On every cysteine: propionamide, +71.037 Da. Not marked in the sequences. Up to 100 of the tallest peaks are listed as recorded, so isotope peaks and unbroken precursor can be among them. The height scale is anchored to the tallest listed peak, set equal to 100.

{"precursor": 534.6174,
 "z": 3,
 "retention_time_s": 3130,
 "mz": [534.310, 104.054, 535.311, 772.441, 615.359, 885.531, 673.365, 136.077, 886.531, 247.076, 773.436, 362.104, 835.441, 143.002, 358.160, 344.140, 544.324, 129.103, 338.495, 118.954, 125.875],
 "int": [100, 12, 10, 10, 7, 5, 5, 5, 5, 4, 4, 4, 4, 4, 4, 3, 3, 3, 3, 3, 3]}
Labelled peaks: 544.324: y4, 673.365: y5 +E, 772.441: y6 +V, 885.531: y7 +L, 247.076: b2 +MD, 362.104: b3 +D, 129.103: y1-18, 358.160: internal DLE, 104.054: imm. M, 886.531: y7 iso1
Proposed sequence: MDDLELLVEHFIK (99%)
Mods: none | Precursor mass error: +8.3 ppm | Share of listed intensity explained: 27% | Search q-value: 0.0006 | Protein: Transcriptional regulator containing PAS, AAA-type ATPase, and DNA-binding Fis domains (SAMN02745219_03001, A0A1M6KYL2) | Residues: 450-462

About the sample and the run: Sample: Desulfofundulus sp. TPOSR. Experimental condition: strain: TPOSR (DSM 110707); genome: GCF_011393055.1; material: cells; treatment: lactate (20 mM) as electron donor; time: mid-exponential phase. Digest: trypsin. The spectra come from Orbitrap Exploris 480, and fragmentation was by HCD.